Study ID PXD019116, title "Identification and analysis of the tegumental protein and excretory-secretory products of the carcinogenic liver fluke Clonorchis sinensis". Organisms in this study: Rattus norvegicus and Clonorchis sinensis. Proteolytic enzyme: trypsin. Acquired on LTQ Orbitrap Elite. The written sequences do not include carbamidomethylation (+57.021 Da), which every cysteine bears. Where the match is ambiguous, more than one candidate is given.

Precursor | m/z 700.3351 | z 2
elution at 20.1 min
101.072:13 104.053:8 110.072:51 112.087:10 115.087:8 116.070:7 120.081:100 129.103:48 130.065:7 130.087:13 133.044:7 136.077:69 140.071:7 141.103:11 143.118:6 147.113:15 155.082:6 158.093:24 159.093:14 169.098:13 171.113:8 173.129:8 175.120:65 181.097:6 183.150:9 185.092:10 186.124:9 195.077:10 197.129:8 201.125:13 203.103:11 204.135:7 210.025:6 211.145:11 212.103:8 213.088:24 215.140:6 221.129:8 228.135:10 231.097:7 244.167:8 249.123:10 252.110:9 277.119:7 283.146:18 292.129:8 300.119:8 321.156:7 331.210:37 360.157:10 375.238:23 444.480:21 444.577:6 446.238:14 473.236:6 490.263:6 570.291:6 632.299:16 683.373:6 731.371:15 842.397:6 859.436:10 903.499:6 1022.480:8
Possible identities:
1. ETFYQVADDGVR | 99%
Modified residues: none | Calculated monoisotopic mass: 1398.6416 Da | Intensity explained: 51% | Protein match: Fructose-bisphosphate aldolase (CSKR_113606, A0A8T1MDJ1) | Location: 81-92 | Protein's organism: Clonorchis sinensis | Observed mass: 1398.656 Da | Peptide ends: one end was not made by the enzyme | Residues whose order the peaks leave open: E1-T2, A7-D8, G10-V11
Explained peaks: {"immonium Q": 101.07, "immonium R-NH3": 112.09, "immonium F": 120.08, "immonium Y": 136.08, "VA-CO internal": 143.12, "y1-NH3": 158.09, "VA internal": 171.11, "y1": 175.12, "a2": 203.10, "b2-H2O": 213.09, "TF-CO internal": 221.13, "QV internal": 228.14, "b2": 231.10, "TF internal": 249.12, "YQ internal": 292.13, "y3": 331.21, "b3-H2O": 360.16, "y4": 446.24, "y6": 632.30, "y7": 731.37, "y8-NH3": 842.40, "y8": 859.44, "y9": 1022.48}